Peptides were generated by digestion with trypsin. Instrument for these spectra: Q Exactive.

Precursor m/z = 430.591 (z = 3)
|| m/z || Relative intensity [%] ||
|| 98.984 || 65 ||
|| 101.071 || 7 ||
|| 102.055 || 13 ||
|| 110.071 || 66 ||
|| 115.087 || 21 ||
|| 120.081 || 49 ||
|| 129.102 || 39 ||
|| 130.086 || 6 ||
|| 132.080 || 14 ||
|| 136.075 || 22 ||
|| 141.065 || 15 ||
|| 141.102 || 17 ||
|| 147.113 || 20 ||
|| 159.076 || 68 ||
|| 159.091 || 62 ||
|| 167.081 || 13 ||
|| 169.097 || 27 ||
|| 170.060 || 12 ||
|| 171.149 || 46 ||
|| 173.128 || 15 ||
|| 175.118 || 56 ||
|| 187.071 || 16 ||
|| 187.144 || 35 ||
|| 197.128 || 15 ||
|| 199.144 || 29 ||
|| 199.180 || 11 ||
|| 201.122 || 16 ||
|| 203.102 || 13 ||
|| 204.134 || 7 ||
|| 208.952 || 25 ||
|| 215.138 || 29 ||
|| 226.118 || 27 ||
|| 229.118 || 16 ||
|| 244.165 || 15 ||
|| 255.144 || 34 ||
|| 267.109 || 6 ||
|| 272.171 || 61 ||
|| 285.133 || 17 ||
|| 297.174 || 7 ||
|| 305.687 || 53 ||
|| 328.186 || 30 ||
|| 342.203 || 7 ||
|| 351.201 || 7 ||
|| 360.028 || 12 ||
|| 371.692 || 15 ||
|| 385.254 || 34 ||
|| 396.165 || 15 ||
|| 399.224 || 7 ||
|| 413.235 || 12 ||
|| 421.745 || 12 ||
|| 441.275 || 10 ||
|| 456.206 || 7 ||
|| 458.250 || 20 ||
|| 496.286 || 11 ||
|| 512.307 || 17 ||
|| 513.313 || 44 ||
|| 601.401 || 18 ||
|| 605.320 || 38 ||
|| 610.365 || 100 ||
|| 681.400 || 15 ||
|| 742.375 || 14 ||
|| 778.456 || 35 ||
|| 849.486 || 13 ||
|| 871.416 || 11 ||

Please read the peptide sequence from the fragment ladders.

Given a precursor m/z of 430.591 and a charge of 3+, the neutral mass equals 1288.751 Da.

y ladder from the C-terminus, baseline water + proton = 19.018:
y1 175.118: +156.100 = R
y2 272.171: +97.053 = P
y3 385.254: +113.083 = L/I
y4 513.313: +128.059 = Q
y5 610.365: +97.052 = P
y6 681.400: +71.035 = A
y7 778.456: +97.056 = P
y8 849.486: +71.030 = A
Subtracting the last y ion from MH+: 440.27 = a gap of unknown composition

Stepping through the b ions from the N-terminus, beginning from a proton (1.007):
b2 199.144: +198.137 = possibly V + V
b3 328.186: +129.042 = E
b4 441.275: +113.089 = L/I
b5 512.307: +71.032 = A

Putting the steps together: [198.137 Da]ELAPAPQLPR. This is not a full sequence. L = Leu or Ile.

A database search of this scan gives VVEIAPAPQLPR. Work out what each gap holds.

198.137 = VV (calculated 198.137)
Whole peptide: calculated 1288.750 Da, measured 1288.751.

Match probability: 99%
Interpreted peaks: 175.118 = y1 +R, 272.171 = y2 +P, 385.254 = y3 +L, 513.313 = y4 +Q, 610.365 = y5 +P, 305.687 = y5²⁺, 681.400 = y6 +A, 778.456 = y7 +P, 849.486 = y8 +A, 199.144 = b2 +VV, 328.186 = b3 +E, 441.275 = b4 +I, 512.307 = b5 +A, 255.144 = y2-NH3, 496.286 = y4-NH3, 297.174 = y5-NH3²⁺, 171.149 = a2, 342.203 = internal-VEI, 413.235 = internal-VEIA, 101.071 = imm. Q, 102.055 = imm. E
Likely interfering peptide: DATEEHFWPR/3 at m/z 429.86, with 187.071 = b2, 458.250 = y3, 605.320 = y4, 742.375 = y5, 871.416 = y6